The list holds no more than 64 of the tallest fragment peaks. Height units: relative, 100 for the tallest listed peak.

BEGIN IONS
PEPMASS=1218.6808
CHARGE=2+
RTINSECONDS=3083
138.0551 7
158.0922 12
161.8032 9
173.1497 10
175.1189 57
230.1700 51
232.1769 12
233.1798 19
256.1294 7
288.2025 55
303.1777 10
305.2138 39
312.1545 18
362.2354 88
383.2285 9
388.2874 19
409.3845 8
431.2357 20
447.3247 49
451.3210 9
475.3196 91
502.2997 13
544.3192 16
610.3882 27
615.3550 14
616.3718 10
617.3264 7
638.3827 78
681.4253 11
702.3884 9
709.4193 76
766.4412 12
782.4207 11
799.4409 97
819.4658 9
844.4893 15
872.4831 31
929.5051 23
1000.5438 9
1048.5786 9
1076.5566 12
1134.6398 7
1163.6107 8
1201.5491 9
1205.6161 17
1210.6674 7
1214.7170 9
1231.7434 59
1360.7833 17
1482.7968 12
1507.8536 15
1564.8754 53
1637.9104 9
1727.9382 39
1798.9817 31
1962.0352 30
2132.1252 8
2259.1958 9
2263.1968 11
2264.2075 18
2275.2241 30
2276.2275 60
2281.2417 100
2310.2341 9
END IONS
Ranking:
1. [+304.2071]-GIYAYGFEK[+304.2071]PSAIQQR, probability 0.99
PTMs: a TMTpro tag on the N-terminus and a TMTpro tag on K9; Formula: C100[13C]14H176N24[15N]4O30; Calculated monoisotopic mass: 2435.3458 Da; Residues whose order the peaks leave open: none
Fragment assignments: 175.1189 -> y1, 303.1777 -> y2, 431.2357 -> y3, 544.3192 -> y4, 615.3550 -> y5, 702.3884 -> y6, 799.4409 -> y7, 1231.7434 -> y8, 616.3718 -> y8 2+, 1360.7833 -> y9, 1507.8536 -> y10, 1564.8754 -> y11, 1727.9382 -> y12, 1798.9817 -> y13, 1962.0352 -> y14, 362.2354 -> b1, 475.3196 -> b2, 638.3827 -> b3, 709.4193 -> b4, 872.4831 -> b5, 929.5051 -> b6, 1205.6161 -> b8, 1637.9104 -> b9, 819.4658 -> b9 2+, 158.0922 -> y1-NH3, 782.4207 -> y7-NH3, 1214.7170 -> y8-NH3, 447.3247 -> a2, 610.3882 -> a3, 681.4253 -> a4, 844.4893 -> a5, 256.1294 -> internal-PSA, 766.4412 -> internal-GFEK[+304.2071], 305.2138 -> tag ion

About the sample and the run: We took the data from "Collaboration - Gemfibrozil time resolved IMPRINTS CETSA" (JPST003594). Sample origin: Homo sapiens. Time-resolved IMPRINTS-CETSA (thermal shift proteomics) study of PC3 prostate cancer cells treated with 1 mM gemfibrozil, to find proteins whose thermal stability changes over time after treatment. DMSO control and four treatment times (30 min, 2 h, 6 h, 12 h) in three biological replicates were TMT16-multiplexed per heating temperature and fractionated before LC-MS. Conditions of this sample: strain: PC3; fraction: 18. Proteins were subjected to digestion with trypsin. These are HCD spectra acquired on Q Exactive.